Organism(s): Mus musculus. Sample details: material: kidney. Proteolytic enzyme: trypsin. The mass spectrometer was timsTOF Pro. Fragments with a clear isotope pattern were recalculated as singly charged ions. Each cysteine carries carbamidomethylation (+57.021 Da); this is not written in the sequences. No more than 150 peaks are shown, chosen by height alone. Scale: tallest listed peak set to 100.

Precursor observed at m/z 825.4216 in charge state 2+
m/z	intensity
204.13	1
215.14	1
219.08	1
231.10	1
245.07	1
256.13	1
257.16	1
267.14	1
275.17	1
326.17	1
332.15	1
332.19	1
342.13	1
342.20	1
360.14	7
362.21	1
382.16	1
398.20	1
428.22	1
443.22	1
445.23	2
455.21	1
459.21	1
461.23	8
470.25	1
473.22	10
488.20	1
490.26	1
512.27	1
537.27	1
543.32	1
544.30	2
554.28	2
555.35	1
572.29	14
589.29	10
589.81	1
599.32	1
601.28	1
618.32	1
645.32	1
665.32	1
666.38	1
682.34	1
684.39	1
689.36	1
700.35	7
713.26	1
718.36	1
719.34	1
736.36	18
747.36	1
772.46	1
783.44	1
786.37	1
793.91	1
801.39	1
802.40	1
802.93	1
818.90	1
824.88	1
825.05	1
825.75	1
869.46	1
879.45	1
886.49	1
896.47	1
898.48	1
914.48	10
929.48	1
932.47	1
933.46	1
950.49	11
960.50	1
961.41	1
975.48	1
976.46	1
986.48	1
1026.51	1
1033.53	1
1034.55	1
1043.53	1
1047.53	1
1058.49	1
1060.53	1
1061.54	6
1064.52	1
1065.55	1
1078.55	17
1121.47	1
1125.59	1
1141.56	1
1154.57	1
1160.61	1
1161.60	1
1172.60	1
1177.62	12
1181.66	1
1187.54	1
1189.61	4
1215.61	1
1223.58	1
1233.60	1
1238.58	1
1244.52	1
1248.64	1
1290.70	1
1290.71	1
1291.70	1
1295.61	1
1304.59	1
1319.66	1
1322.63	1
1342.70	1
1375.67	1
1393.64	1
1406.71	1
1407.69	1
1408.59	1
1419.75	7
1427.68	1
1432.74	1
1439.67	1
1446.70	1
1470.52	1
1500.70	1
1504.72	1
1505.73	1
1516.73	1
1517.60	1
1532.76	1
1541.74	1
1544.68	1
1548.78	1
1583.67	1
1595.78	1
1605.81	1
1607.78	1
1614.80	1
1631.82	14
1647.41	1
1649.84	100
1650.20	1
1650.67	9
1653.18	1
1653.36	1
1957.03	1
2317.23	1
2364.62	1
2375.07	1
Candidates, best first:
1) TEEIVQK[+86.0368]FQEGAGK: strong
Monoisotopic mass: 1648.8308 Da
Mass error: -1.3 ppm
Order not shown by the fragments: G13-K14
Labelled peaks: 204.13 (y2), 231.10 (b2), 275.17 (y3), 332.15 (a3), 332.19 (y4), 342.13 (b3-18), 360.14 (b3), 362.21 (internal-K[+86.0368]F), 443.22 (y5-18), 445.23 (a4), 455.21 (b4-18), 461.23 (y5), 473.22 (b4), 490.26 (internal-QK[+86.0368]F), 544.30 (a5), 554.28 (b5-18), 572.29 (b5), 589.29 (y6), 618.32 (internal-QK[+86.0368]FQ), 682.34 (b6-18), 700.35 (b6), 719.34 (y7-17), 736.36 (y7), 886.49 (a7), 896.47 (b7-18), 914.48 (b7), 933.46 (y8-17), 950.49 (y8), 1043.53 (b8-18), 1061.54 (b8), 1078.55 (y9), 1177.62 (y10), 1189.61 (b9), 1290.70 (y11), 1291.70 (y11+i), 1375.67 (b11), 1419.75 (y12), 1446.70 (b12), 1548.78 (y13), 1649.84 (prec)